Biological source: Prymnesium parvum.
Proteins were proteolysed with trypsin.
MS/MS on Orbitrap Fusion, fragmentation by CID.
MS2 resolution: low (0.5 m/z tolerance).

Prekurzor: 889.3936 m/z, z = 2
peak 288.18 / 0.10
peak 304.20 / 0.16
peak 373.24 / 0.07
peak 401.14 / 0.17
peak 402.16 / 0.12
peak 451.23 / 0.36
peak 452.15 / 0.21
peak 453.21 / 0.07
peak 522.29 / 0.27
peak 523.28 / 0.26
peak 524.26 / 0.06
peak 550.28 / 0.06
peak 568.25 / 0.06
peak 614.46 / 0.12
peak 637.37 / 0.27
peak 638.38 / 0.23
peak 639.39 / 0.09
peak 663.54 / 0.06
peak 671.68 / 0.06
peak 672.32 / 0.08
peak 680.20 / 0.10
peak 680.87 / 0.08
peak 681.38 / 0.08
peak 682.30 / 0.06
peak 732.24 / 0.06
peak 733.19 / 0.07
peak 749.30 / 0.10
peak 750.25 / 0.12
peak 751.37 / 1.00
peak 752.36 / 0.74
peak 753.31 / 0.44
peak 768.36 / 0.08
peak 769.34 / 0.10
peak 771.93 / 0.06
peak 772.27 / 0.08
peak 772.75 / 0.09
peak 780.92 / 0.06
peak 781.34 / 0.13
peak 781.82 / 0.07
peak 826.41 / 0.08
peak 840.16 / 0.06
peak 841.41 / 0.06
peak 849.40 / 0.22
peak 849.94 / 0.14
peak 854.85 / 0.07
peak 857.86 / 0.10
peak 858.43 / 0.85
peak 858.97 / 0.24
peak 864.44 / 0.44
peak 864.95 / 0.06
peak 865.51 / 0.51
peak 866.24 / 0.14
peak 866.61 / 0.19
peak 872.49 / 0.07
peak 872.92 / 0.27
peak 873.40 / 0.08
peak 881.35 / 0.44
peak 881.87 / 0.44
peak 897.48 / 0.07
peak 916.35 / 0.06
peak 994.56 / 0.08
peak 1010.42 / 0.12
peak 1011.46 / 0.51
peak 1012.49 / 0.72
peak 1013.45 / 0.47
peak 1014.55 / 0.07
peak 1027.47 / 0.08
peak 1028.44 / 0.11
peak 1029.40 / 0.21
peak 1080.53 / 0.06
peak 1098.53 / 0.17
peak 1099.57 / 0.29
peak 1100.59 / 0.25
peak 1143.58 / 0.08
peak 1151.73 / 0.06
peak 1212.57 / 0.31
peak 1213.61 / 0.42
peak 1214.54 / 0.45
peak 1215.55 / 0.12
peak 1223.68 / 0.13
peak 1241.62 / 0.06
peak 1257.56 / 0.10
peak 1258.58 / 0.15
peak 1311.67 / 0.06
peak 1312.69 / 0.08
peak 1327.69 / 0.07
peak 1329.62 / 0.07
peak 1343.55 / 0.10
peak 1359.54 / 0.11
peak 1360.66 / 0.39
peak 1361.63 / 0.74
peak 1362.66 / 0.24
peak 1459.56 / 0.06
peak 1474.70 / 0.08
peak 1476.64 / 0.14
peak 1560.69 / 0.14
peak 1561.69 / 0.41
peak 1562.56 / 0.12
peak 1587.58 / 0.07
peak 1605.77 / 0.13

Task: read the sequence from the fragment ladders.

With m/z 889.3936 and charge 2+, the precursor has a neutral mass of 1776.773 Da.

The y ladder begins at 19.018 (water plus a proton) and is read from the C-terminus:
y2 304.20: +285.18 = a gap consistent with E + R, or V + W
y3 451.23: +147.03 = F
y4 522.29: +71.06 = A
y5 637.37: +115.08 = D
y6 751.37: +114.00 = N
y7 864.44: +113.07 = L/I
y8 1011.46: +147.02 = F
y9 1098.53: +87.07 = S
y10 1212.57: +114.04 = N
y11 1359.54: +146.97 = perhaps F, or M(+15.99)
Subtracting the last y ion from MH+: 418.24 = a gap, not read here

From a start of one proton (1.007), the b ions read from the N-terminal end:
b ion 680.20: +679.19 = a gap, not read here
b ion 1027.47: +347.27 = a gap, not read here
b ion 1327.69: +300.22 = a gap consistent with H + Y, or N + W
b ion 1474.70: +147.01 = F
Last b ion to MH+ minus water: 285.07 = a gap consistent with E + R, or V + W

These singly charged ions give only part of the sequence: <418.24><146.97>NSFLNDAF<285.18>. L stands for leucine or isoleucine, which have the same mass.

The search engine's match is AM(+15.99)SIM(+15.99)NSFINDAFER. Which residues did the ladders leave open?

418.24 Da is AM(+15.99)SI, whose residues add up to 418.189.
146.97 Da is M(+15.99), whose residues add up to 147.035.
285.18 Da is ER, whose residues add up to 285.144.
The peptide's calculated mass is 1776.781 Da.

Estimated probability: 99%
Explained peaks: b3-H2O at 288.18 | y2 at 304.20 | b4-H2O at 401.14 | y3 at 451.23 | y4 at 522.29 | y5 at 637.37 | b6 at 680.20 | b7-H2O at 749.30 | b7-NH3 at 750.25 | y6 at 751.37 | y7 at 864.44 | parent-NH3²⁺ at 881.35 | b8-NH3 at 897.48 | b9-NH3 at 1010.42 | y8 at 1011.46 | b9 at 1027.47 | y9-H2O at 1080.53 | y9 at 1098.53 | y10 at 1212.57 | b12 at 1327.69 | y11 at 1359.54 | b13 at 1474.70